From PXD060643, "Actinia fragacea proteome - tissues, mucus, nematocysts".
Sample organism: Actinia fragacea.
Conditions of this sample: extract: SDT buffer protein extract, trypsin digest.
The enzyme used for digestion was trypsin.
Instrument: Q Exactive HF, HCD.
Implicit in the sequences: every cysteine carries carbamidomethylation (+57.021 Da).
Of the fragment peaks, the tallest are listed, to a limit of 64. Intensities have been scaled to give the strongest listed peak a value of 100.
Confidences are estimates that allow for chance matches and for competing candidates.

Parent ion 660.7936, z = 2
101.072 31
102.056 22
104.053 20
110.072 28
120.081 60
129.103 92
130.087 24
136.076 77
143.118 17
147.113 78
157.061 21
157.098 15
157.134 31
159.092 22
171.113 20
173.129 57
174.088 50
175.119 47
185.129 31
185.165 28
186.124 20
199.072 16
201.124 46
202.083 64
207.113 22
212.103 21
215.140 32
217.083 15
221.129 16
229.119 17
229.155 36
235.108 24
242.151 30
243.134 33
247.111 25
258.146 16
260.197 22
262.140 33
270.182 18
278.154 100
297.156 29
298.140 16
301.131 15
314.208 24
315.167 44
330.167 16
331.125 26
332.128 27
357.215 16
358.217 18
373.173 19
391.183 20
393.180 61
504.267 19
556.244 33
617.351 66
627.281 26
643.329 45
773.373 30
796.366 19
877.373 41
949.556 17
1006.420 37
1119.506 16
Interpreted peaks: 102.056 Imm-E, 104.053 Imm-M, 129.103 y1-H2O, 130.087 y1-NH3, 136.076 Imm-Y, 147.113 y1, 174.088 a2, 202.083 b2, 278.154 y2, 297.156 b3-H2O, 298.140 b3-NH3, 315.167 b3, 330.167 int(SLE), 393.180 y3, 556.244 y4, 627.281 y5, 877.373 y7, 1006.420 y8, 1119.506 y9
Call: NSLESYAYN[+0.9840]MK
Estimated confidence: high
Alternative assignments: none
Modifications: deamidation on N9; Chemical formula: C57H85N13O21S; Calculated monoisotopic mass: 1319.5704 Da; Precursor mass error: +1.7 ppm; Intensity explained: 41%; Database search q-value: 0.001; Measured neutral mass: 1319.573 Da; Residues the ladder does not order: N1-S2, S5-Y6